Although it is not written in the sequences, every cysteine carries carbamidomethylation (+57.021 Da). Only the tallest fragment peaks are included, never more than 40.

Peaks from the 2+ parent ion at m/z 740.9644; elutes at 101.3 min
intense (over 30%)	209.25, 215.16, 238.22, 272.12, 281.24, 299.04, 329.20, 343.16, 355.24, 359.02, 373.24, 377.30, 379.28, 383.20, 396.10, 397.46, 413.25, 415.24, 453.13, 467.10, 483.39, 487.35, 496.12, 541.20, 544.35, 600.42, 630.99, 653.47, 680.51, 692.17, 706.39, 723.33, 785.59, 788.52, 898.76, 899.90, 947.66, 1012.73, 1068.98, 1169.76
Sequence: VVLTGLGAGLIAVAAR
Reliability: good
Molecular formula: C67H121N19O18 | Monoisotopic mass: 1479.9137 Da | Error: +0.4 ppm | Bonds covered: 5 of 15 | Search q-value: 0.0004 | Species: Deinococcus radiodurans | Residues the ladder does not order: V1-L3, G5-L6, G7-L10, A12-R16
Peak identities:
ion	m/z
y_5	487.35
y_6 +I	600.42
y_10	898.76
y_12 +GL	1068.98
y_13 +T	1169.76
b_4	413.25
y_10 iso1	899.90

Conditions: Enzymatic digestion was performed using trypsin. The data were collected using HCD fragmentation. Fragment tolerance: 0.5 m/z.